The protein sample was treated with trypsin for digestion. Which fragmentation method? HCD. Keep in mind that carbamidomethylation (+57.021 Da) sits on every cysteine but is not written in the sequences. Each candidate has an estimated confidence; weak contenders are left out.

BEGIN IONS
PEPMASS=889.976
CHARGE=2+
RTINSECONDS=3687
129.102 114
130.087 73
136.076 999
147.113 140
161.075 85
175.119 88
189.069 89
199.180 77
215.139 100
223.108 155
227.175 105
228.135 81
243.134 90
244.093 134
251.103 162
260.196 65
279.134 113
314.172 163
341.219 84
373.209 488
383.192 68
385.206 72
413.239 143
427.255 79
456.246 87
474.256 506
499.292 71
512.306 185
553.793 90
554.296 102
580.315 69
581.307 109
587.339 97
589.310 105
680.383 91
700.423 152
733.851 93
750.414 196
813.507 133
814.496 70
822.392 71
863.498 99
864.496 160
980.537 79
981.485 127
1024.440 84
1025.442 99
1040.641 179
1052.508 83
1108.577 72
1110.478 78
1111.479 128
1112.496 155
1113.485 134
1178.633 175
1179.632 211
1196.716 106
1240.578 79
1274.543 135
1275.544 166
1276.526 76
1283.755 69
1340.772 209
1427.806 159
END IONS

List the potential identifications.
GMYSGSGVNILLITPEK 99%

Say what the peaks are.
  136.076 Y immonium
  474.256 y4
  373.209 y3
  1340.772 y13
  512.306 y9-NH3++
  1040.641 y9
  251.103 YS internal
  1427.806 y14
  223.108 YS-CO internal
  700.423 y6
  147.113 y1
  813.507 y7
  129.102 y1-H2O
  1196.716 y11
  227.175 IL internal
  215.139 IT internal
  587.339 y5
  189.069 b2
  456.246 y4-H2O
  161.075 a2
  341.219 NIL internal
  228.135 NI internal
  199.180 IL-CO internal
  130.087 y1-NH3
  1283.755 y12